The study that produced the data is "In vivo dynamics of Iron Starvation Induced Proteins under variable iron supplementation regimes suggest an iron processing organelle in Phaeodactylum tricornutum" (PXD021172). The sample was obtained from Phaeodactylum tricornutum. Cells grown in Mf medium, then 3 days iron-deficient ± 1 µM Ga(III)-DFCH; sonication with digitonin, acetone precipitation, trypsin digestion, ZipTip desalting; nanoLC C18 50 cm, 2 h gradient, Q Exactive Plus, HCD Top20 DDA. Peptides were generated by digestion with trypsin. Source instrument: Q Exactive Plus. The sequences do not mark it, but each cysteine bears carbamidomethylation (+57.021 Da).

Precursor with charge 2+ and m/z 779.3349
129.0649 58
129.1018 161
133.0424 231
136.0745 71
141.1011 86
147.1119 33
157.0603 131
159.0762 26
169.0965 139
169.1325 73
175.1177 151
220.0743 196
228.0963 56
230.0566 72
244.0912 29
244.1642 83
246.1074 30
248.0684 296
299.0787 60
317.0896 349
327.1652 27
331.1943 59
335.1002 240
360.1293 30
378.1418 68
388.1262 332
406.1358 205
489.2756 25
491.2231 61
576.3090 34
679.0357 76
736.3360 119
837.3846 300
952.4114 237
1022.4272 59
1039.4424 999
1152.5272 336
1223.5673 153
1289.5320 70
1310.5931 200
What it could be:
1) CSSAISDTCSNSIR	confident, 99%
Calculated mass: 1556.6559 Da; Precursor error: -0.4 ppm; Intensity explained: 78%; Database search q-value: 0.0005; Species: Phaeodactylum tricornutum; Measured neutral mass: 1556.655 Da; Cleavage: one end was not made by the enzyme
Labelled peaks: a1 133.0424, int(SA) 159.0762, y1 175.1177, a2 220.0743, int(SSA-18) 228.0963, b2-18 230.0566, int(SSA) 246.1074, b2 248.0684, b3-18 317.0896, b3 335.1002, a4 378.1418, b4-18 388.1262, b4 406.1358, y4 489.2756, y5 576.3090, y6 736.3360, y7 837.3846, y8 952.4114, y9 1039.4424, y10 1152.5272, y11 1223.5673, y12 1310.5931